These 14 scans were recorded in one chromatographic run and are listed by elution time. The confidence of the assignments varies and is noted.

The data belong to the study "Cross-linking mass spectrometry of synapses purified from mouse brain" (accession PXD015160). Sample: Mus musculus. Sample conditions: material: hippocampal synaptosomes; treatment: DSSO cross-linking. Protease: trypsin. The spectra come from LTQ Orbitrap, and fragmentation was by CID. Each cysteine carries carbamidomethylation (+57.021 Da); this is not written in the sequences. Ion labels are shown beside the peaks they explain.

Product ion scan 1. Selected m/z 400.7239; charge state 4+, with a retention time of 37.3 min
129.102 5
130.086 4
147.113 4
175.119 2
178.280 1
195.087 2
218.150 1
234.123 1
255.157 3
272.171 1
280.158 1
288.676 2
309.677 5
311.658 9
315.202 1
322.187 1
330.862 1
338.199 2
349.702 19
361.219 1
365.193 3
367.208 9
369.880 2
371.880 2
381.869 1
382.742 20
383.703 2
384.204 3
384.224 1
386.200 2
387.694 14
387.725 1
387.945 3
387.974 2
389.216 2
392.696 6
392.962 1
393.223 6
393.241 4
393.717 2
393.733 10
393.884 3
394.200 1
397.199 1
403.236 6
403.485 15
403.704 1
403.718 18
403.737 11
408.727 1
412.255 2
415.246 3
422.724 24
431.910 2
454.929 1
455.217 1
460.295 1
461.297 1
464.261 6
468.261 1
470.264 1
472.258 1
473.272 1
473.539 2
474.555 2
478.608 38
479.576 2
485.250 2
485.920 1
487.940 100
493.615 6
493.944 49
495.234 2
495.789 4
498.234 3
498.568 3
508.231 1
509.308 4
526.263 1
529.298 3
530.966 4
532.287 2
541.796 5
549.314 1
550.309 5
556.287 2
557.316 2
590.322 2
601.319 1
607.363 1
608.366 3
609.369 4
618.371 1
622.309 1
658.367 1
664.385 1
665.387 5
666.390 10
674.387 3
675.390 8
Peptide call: no confident match

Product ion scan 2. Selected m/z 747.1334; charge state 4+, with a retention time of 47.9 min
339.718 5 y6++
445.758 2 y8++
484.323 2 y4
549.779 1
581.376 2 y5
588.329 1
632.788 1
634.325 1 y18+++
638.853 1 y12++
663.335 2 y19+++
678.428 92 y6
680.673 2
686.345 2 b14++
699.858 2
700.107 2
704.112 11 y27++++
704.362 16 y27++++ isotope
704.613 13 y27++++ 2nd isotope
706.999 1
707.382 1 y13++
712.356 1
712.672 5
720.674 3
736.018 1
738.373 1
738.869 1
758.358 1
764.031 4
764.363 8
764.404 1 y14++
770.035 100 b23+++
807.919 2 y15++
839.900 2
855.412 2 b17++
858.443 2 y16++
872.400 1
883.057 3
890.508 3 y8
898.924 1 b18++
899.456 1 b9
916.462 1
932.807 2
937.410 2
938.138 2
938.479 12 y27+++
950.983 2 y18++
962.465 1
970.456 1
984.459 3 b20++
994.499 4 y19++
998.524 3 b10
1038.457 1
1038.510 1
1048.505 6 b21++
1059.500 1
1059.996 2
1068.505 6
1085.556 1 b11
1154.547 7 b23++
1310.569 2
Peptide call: TAPSRPTSTVSGQTSNHSGNKPDPPPVLR (99%)
Molecular formula: C125H205N41O44; Theoretical neutral mass: 2984.5064 Da; From protein: Ensconsin (Map7, O88735); Location: 34-62; Residues the ladder does not order: T1-A2, P3-T9, G12-Q13, G19-N20, P22-D23, P26-R29

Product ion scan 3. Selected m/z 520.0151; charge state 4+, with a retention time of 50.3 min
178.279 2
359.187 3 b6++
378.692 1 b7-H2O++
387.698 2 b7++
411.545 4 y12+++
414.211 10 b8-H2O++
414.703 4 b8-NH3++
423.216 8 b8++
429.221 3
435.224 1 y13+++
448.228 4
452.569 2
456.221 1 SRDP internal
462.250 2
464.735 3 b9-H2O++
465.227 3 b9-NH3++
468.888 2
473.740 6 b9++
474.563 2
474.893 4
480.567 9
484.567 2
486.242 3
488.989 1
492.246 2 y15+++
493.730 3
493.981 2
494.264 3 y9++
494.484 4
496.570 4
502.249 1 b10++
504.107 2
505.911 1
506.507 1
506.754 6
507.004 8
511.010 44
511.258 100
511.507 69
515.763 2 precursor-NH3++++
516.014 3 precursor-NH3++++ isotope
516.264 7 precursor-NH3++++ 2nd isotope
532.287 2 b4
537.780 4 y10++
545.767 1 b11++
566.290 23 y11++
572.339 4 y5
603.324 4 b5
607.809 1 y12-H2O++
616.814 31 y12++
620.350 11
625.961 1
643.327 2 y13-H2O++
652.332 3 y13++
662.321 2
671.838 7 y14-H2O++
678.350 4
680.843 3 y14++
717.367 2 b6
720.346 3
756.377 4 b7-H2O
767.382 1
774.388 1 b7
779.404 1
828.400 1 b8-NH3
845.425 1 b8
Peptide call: IRFDANGATGSGSRDPTQVK (90%)
Molecular formula: C86H141N29O31; Theoretical neutral mass: 2076.0348 Da; From protein: Probable G-protein coupled receptor 162 (Gpr162, Q3UN16); Location: 367-386; Residues the ladder does not order: I1-D4, G12-D15, P16-K20

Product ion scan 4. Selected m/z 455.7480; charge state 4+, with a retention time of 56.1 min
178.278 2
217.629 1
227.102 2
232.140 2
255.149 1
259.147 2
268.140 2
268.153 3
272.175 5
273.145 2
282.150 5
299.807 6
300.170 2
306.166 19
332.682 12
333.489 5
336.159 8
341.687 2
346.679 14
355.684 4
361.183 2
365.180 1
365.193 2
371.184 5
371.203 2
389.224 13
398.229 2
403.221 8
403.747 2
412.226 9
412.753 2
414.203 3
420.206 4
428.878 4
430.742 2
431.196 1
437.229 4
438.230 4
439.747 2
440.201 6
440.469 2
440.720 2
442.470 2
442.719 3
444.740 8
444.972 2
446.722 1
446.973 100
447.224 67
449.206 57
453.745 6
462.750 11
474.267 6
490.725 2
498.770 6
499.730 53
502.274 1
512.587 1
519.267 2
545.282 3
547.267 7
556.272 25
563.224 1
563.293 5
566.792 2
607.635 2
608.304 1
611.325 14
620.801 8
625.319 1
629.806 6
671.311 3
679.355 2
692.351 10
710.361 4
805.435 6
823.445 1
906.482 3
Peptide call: no confident match

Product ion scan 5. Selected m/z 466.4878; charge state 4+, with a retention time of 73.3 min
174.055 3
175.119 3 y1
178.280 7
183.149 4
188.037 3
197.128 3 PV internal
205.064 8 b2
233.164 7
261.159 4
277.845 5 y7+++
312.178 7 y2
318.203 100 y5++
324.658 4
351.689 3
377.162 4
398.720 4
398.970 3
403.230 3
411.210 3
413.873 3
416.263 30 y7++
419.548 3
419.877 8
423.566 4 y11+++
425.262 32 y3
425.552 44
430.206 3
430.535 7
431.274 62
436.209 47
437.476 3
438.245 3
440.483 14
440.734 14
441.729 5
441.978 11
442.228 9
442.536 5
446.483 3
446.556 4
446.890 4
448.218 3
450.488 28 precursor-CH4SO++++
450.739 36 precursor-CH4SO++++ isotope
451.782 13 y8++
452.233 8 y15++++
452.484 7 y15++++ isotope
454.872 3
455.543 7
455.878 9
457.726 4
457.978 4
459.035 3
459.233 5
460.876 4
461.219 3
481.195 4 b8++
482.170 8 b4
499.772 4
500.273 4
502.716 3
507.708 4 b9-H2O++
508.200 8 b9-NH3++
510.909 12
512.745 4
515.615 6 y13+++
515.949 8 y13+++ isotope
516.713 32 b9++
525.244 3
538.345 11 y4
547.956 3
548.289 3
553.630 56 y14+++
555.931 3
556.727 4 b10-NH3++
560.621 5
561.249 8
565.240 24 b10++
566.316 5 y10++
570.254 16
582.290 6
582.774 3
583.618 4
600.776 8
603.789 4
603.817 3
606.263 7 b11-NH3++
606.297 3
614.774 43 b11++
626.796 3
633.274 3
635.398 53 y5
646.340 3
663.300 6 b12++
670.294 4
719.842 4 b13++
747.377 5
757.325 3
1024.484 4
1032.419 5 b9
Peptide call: GM(+15.99)NYLHNDAPVPIIHR (99%)
Molecular formula: C82H127N25O23S; Theoretical neutral mass: 1861.9257 Da; From protein: Mitogen-activated protein kinase kinase kinase 10 (Map3k10, Q66L42); Location: 206-221; Residues the ladder does not order: N7-D8

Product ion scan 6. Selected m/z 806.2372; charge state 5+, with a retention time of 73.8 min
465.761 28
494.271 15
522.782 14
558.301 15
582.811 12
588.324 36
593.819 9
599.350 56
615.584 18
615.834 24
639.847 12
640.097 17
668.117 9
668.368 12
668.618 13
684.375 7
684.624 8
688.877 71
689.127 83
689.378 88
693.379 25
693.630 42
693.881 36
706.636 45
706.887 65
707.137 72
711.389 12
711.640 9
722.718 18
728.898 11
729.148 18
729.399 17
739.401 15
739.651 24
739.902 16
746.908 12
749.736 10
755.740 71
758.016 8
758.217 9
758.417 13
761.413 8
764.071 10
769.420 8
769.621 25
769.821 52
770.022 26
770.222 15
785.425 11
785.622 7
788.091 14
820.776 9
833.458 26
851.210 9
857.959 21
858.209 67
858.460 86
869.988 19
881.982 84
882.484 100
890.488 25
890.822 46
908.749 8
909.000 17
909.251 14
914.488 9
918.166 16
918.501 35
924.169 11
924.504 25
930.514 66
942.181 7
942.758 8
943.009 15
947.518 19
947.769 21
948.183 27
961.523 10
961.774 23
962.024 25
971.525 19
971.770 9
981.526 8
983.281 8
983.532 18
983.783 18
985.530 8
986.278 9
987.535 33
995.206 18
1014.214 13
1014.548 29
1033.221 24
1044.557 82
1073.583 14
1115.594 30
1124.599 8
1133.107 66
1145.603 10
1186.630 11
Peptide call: no peptide assigned

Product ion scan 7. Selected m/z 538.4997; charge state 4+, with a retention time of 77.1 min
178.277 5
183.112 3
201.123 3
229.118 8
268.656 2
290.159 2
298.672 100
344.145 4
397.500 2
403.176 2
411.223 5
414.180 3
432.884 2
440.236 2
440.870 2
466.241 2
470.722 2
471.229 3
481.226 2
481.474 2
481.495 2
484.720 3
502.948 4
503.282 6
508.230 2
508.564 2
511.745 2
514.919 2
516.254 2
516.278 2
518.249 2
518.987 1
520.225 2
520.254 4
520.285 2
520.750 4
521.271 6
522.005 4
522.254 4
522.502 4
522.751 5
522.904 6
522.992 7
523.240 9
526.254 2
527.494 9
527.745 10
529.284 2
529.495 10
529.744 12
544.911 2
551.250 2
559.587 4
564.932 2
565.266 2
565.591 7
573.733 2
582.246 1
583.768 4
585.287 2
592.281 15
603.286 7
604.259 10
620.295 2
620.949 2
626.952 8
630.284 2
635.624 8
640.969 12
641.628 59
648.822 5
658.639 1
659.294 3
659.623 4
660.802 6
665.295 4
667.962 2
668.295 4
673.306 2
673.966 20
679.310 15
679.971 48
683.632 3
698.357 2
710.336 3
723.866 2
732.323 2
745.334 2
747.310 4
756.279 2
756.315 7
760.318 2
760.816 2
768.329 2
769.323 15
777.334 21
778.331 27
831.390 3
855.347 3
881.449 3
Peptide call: unknown

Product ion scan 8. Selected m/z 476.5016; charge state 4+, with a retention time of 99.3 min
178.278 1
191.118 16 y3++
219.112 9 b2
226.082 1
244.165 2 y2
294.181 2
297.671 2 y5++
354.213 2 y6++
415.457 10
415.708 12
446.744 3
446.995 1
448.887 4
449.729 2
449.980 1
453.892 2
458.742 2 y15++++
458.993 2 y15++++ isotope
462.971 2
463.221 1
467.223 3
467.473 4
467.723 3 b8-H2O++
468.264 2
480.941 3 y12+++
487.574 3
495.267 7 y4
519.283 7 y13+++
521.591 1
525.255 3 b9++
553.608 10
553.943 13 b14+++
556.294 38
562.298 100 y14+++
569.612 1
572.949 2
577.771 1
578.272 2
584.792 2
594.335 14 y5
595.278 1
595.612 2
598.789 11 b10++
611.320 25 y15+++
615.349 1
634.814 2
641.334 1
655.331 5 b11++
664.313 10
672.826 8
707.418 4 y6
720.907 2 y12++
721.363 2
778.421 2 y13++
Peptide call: AFEDGLRYPFIVNHPK (99%)
Molecular formula: C90H131N23O23; Theoretical neutral mass: 1901.9788 Da; From protein: Double-stranded RNA-specific adenosine deaminase (Adar, Q99MU3); Location: 1039-1054; Residues the ladder does not order: G5-P9, P15-K16

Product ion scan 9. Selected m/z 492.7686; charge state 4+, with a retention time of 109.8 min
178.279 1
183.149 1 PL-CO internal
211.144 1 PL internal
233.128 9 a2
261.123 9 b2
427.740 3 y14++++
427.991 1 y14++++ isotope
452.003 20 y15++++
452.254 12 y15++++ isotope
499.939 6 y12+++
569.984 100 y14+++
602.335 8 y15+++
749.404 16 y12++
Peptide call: YPPLPVDKLEEEINRR (60%)

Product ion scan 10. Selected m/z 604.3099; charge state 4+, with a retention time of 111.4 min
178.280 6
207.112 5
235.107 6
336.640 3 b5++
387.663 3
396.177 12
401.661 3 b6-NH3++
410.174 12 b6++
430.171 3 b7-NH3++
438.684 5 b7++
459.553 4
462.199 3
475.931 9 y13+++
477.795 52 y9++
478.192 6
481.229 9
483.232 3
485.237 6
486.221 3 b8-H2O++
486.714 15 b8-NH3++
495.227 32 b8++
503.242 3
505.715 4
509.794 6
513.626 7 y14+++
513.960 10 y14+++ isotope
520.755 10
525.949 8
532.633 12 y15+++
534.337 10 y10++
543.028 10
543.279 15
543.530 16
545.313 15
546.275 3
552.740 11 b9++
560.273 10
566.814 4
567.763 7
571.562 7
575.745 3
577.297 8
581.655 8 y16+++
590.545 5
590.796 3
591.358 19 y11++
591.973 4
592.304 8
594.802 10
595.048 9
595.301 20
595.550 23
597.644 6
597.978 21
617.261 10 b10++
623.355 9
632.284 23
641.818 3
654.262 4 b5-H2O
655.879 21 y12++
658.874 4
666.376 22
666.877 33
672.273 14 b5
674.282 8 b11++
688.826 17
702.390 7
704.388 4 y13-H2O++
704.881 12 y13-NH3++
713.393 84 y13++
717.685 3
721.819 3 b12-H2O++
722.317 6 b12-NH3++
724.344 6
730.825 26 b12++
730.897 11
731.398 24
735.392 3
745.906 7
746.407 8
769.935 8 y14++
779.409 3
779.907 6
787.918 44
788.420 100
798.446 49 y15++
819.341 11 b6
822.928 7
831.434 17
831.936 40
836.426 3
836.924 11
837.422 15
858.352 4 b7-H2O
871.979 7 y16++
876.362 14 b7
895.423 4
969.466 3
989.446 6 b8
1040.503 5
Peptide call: EHQNYFGIDENLGPVAVSIRR (90%)
Molecular formula: C106H164N32O33; Theoretical neutral mass: 2413.2139 Da; From protein: Signal-induced proliferation-associated 1-like protein 2 (Sipa1l2, Q80TE4); Location: 496-516; Residues the ladder does not order: E1-Y5, G13-R21

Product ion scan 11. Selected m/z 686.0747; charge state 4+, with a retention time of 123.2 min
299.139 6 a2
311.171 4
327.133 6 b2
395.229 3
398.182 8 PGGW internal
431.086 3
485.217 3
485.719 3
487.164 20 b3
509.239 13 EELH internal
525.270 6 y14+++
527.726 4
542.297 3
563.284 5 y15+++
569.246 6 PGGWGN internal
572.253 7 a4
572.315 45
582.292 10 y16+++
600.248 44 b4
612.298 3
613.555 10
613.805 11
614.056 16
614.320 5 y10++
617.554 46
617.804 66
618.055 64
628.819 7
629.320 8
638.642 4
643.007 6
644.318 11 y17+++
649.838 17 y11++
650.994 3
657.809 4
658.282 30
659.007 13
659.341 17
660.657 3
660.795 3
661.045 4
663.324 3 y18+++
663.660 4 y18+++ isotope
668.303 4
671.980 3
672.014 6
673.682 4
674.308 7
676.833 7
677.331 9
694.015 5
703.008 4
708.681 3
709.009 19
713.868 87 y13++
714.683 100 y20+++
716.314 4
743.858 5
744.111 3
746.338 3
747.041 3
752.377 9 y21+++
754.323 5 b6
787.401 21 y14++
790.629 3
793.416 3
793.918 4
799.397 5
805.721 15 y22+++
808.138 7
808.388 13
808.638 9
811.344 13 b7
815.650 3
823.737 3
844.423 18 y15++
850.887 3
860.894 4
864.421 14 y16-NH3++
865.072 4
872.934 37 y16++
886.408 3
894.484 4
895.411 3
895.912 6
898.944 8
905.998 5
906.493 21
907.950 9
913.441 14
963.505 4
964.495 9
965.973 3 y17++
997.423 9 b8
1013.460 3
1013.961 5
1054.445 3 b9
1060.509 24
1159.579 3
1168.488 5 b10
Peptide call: YYCLPGGWGNFGAASEEELHLSRK (90%)
Molecular formula: C123H177N33O37S; Theoretical neutral mass: 2740.2704 Da; From protein: Ryanodine receptor 2 (Ryr2, E9Q401); Location: 2619-2642; Residues the ladder does not order: P5-G6, G12-A13, S15-K24

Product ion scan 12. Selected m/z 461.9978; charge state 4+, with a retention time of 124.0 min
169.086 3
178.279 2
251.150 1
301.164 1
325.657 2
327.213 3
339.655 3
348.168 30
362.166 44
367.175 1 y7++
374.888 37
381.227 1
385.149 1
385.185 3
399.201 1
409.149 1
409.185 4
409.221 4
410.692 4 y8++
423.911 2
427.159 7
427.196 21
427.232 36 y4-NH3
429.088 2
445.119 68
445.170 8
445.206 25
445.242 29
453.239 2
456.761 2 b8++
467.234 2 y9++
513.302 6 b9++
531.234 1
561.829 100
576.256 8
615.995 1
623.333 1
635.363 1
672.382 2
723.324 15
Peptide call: DIAKVKEQLSSSDTAPR (40%)

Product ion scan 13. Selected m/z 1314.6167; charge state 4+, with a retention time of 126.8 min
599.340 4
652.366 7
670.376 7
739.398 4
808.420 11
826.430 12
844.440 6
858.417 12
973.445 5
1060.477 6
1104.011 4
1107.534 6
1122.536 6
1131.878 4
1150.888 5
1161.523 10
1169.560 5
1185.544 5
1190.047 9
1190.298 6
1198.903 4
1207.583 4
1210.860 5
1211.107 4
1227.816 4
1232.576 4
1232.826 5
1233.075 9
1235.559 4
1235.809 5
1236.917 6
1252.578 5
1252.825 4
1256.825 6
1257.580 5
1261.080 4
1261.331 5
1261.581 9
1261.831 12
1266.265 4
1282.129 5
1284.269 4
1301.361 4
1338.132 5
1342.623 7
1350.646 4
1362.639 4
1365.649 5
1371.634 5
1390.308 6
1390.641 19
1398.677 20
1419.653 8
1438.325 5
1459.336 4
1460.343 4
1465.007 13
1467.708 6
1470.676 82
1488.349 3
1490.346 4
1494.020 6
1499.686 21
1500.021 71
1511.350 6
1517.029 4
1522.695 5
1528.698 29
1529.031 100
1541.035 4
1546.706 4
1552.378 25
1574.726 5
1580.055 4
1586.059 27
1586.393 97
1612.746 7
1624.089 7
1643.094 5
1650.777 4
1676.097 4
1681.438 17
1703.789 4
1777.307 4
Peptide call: unidentified

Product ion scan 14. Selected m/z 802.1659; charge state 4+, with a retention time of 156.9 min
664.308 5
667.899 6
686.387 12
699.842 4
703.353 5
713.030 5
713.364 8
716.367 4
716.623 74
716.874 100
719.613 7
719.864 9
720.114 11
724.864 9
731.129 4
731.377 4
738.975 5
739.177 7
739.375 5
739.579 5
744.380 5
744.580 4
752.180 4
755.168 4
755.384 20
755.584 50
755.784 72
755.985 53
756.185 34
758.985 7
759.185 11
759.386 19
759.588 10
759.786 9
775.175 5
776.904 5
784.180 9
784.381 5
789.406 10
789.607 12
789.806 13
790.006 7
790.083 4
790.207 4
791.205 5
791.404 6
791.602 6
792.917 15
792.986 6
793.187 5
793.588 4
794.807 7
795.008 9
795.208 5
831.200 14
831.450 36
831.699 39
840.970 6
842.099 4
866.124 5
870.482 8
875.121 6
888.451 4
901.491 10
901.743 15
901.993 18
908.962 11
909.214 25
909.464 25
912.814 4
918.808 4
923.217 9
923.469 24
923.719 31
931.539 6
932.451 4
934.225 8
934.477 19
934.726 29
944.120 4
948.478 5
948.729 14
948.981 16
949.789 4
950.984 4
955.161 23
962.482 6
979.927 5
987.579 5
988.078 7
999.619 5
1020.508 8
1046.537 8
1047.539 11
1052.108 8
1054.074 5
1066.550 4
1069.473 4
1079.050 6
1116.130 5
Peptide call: unassigned